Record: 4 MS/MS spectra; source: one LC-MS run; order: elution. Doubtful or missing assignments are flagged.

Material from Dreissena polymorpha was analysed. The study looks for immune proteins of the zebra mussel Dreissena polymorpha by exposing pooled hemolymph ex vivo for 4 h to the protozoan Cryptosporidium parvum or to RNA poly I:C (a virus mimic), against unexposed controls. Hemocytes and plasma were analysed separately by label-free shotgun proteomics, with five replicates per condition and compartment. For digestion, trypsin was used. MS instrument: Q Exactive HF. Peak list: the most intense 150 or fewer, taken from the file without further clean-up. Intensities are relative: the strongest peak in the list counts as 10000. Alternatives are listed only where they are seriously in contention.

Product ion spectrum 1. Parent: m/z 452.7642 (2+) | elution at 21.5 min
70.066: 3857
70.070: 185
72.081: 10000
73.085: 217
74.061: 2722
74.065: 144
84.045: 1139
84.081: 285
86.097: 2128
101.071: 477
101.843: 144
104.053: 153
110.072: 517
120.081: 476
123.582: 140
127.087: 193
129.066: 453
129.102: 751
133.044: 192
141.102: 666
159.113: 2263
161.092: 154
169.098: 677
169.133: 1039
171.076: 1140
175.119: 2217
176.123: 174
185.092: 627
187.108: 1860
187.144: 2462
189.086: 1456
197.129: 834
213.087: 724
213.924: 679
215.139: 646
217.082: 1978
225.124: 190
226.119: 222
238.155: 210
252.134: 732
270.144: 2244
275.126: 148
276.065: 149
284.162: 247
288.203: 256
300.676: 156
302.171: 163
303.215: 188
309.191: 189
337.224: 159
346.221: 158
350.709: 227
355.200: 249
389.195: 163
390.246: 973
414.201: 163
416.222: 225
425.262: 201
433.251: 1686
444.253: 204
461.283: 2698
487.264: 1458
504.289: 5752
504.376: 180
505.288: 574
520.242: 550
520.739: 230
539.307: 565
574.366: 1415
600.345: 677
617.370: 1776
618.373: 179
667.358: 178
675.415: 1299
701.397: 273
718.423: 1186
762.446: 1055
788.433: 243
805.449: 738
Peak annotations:
ion	m/z
imm. V	72.08
imm. V+i	73.09
imm. T	74.06
imm. L/I	86.10
a2	159.11
int ST-CO	161.09
b2-H2O	169.10
int ST-H2O	171.08
y1	175.12
y1+i	176.12
b2	187.11
int TL-CO	187.14
int ST	189.09
int TL-H2O	197.13
int TL	215.14
b3-H2O	270.14
int STL-H2O	284.16
y5-NH3²⁺	300.68
int STL	302.17
y5²⁺	309.19
y2	346.22
y6-H2O²⁺	350.71
y3-NH3	416.22
y3	433.25
parent-NH3²⁺	444.25
y4-NH3	487.26
y4	504.29
y5-NH3	600.35
y5	617.37
y5+i	618.37
y6-NH3	701.40
y6	718.42
y7-NH3	788.43
y7	805.45
Sequence: VSTLASK[Carbamyl]R, probability 0.90
Formula: C37H69N13O13 | Matched intensity: 63% | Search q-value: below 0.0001 | Organism: Dreissena polymorpha | Measured neutral mass: 903.514 Da

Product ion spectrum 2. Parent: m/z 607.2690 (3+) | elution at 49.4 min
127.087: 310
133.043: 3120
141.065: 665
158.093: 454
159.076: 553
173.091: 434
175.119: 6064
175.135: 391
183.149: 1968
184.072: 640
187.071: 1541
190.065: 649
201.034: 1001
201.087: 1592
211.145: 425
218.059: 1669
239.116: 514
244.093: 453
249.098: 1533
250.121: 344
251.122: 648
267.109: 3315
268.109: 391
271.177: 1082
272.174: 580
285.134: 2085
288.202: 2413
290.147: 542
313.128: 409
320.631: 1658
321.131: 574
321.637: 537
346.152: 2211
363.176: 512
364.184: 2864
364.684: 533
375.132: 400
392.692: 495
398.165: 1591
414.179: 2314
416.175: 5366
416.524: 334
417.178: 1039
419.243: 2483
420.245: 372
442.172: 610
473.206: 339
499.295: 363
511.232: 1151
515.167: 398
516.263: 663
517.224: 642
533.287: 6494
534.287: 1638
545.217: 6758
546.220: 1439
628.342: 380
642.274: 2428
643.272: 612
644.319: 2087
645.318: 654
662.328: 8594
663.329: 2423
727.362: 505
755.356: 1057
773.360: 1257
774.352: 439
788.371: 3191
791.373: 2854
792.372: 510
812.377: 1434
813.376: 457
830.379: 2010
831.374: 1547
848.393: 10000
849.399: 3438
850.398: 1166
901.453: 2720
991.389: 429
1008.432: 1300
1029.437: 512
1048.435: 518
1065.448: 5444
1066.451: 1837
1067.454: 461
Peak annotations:
ion	m/z
imm. C(cam)	133.04
y1-NH3	158.09
int GE-CO	159.08
y1	175.12
int PI-CO	183.15
int GE	187.07
int GC[Carbamidomethyl]-CO	190.07
int PI	211.15
int GC[Carbamidomethyl]	218.06
int HE-CO	239.12
int Q[Deamidated]N	244.09
int HE-H2O	249.10
a2	251.12
int HE	267.11
int HE+i	268.11
y2-NH3	271.18
int FH	285.13
y2	288.20
int Q[Deamidated]NM	375.13
b3-H2O	398.17
int FHE	414.18
b3	416.18
b3+i	417.18
y3	419.24
y3+i	420.25
int FHEP	511.23
y4-NH3	516.26
a4	517.22
y4	533.29
y4+i	534.29
b4	545.22
b4+i	546.22
b5	642.27
b5+i	643.27
y5	662.33
y5+i	663.33
a6	727.36
b6	755.36
y6-H2O	773.36
y6-NH3	774.35
y6	791.37
y6+i	792.37
b7	812.38
b7+i	813.38
y7-H2O	830.38
y7	848.39
y7+i	849.40
y7+2i	850.40
y8-NH3	991.39
y8	1008.43
b9	1029.44
y9	1065.45
y9+i	1066.45
y9+2i	1067.45
Sequence: MFHEPIGC[Carbamidomethyl]GEQ[Deamidated]NMLR, probability 0.85; or MFHEPIGC[Carbamidomethyl]GEQ[Deamidated]NMIR, probability 0.10
Formula: C76H118N22O24S3 | Matched intensity: 79% | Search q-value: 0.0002 | Measured neutral mass: 1818.785 Da

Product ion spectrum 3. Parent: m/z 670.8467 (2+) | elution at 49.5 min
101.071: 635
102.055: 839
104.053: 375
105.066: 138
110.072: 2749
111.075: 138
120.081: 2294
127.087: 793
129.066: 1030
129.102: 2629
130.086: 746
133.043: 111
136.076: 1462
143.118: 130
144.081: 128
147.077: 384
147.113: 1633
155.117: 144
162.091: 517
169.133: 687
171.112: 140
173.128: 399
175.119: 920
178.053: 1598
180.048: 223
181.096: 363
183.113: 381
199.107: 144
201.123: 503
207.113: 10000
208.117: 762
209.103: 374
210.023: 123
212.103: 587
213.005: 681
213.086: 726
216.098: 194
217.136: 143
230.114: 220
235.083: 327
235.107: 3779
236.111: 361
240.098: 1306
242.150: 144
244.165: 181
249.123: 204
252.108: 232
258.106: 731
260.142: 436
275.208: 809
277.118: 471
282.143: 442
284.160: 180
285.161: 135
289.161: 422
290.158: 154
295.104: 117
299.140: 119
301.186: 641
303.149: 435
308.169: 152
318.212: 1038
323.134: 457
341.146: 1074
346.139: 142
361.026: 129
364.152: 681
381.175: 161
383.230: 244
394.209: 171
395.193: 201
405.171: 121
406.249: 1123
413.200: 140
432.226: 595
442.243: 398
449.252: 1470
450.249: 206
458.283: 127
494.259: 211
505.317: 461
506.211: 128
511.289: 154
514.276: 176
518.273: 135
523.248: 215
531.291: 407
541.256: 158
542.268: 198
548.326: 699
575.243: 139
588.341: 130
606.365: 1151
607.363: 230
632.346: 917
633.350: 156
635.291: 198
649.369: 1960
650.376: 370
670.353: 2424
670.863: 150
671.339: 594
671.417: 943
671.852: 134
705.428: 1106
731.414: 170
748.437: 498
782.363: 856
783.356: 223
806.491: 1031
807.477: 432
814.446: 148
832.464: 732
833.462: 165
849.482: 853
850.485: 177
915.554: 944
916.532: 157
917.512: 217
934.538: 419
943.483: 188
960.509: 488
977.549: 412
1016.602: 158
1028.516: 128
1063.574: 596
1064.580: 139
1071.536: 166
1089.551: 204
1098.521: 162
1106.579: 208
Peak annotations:
ion	m/z
imm. Q	101.07
imm. E	102.06
imm. M	104.05
imm. F	120.08
y1-H2O	129.10
y1-NH3	130.09
y1	147.11
int TV-CO	173.13
int TV-H2O	183.11
int TV	201.12
a2	207.11
a2+i	208.12
int QT-H2O	212.10
int QT	230.11
b2	235.11
b2+i	236.11
int EQ-H2O	240.10
int FE-CO	249.12
int EQ	258.11
int FE	277.12
y2-NH3	301.19
int MK[Carbamyl]	303.15
y2	318.21
b3-H2O	346.14
b3	364.15
y3-NH3	432.23
y3	449.25
y4-NH3	531.29
y4	548.33
b5-H2O	575.24
y5-NH3	632.35
y5-NH3+i	633.35
y5	649.37
y5+i	650.38
y6-NH3	731.41
y6	748.44
y7-NH3	832.46
y7-NH3+i	833.46
y7	849.48
y7+i	850.49
y8-NH3	960.51
y8	977.55
y9-NH3	1089.55
y9	1106.58
Sequence: SFEQTVTVMK[Carbamyl]K, probability 0.90
Formula: C58H97N15O19S | Matched intensity: 53% | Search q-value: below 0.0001 | Organism: Dreissena polymorpha | Measured neutral mass: 1339.679 Da

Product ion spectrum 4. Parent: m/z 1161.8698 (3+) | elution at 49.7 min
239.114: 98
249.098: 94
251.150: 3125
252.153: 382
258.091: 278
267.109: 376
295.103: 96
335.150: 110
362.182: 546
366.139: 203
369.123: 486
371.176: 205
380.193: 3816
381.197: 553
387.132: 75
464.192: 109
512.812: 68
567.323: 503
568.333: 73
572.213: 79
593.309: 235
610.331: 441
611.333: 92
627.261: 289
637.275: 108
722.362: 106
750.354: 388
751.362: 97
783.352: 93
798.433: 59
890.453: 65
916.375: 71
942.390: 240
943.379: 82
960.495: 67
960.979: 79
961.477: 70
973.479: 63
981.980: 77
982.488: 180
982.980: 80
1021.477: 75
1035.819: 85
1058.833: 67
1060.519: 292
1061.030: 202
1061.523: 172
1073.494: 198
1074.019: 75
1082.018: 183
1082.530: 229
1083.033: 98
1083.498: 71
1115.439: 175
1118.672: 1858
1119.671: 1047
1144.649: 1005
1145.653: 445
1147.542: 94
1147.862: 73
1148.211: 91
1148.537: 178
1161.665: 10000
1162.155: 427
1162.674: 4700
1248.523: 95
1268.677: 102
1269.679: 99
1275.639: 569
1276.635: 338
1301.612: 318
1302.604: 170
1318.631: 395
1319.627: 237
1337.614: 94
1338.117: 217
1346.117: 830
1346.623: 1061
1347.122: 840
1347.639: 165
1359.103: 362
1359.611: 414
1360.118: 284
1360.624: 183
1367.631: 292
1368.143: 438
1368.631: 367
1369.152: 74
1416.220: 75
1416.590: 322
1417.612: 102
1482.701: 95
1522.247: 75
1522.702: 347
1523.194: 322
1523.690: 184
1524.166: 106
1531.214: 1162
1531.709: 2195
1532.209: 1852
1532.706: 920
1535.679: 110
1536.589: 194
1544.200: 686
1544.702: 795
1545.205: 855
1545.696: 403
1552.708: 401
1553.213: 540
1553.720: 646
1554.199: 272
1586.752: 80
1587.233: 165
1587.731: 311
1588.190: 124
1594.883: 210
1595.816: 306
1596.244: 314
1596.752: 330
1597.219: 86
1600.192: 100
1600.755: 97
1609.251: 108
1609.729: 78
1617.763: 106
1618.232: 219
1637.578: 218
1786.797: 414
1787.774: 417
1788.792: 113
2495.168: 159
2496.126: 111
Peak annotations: no assignments
Sequence: unidentified
Measured neutral mass: 3482.588 Da